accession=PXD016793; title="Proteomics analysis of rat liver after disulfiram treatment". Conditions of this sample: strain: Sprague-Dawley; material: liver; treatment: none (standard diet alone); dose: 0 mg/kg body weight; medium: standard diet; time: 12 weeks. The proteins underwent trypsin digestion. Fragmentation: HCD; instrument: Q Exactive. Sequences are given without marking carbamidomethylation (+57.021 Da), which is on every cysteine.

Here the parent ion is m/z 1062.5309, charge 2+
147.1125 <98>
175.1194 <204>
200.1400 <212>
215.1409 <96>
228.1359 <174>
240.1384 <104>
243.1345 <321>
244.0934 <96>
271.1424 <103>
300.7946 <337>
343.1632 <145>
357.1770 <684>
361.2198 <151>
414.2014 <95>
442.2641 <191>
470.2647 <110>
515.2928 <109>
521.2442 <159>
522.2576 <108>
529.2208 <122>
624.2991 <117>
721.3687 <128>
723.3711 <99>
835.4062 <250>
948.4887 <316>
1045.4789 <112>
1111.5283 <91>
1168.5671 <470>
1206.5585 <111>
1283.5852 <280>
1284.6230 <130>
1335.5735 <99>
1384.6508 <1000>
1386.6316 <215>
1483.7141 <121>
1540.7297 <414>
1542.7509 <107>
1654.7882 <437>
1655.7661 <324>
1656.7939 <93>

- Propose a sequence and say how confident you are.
  LENINGVTDGYLNSLCSVR (confidence 0.90)

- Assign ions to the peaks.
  [(175.1194, "y(1)"), (200.1400, "int. NI-28"), (215.1409, "a(2)"), (228.1359, "int. NI"), (243.1345, "b(2)"), (244.0934, "int. EN"), (357.1770, "b(3)"), (361.2198, "y(3)"), (442.2641, "a(4)"), (470.2647, "b(4)"), (521.2442, "y(4)"), (624.2991, "b(6)-17"), (721.3687, "y(6)"), (723.3711, "b(7)-17"), (835.4062, "y(7)"), (948.4887, "y(8)"), (1168.5671, "y(10)"), (1283.5852, "y(11)"), (1384.6508, "y(12)"), (1386.6316, "b(13)-17"), (1483.7141, "y(13)"), (1540.7297, "y(14)"), (1654.7882, "y(15)")]

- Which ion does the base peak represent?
  mz=1384.6508; ion=y(12); description=the last 12 residues (TDGYLNSLCSVR), charge 1+

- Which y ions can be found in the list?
  y1, y3, y4, y6, y7, y8, y10, y11, y12, y13, y14 and y15.

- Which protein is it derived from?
  Desmoplakin (Dsp, F1LMV6), residues 760 to 778.

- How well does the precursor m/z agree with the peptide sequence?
  The calculated value is m/z 1062.5231, and the resulting error is +7.3 ppm.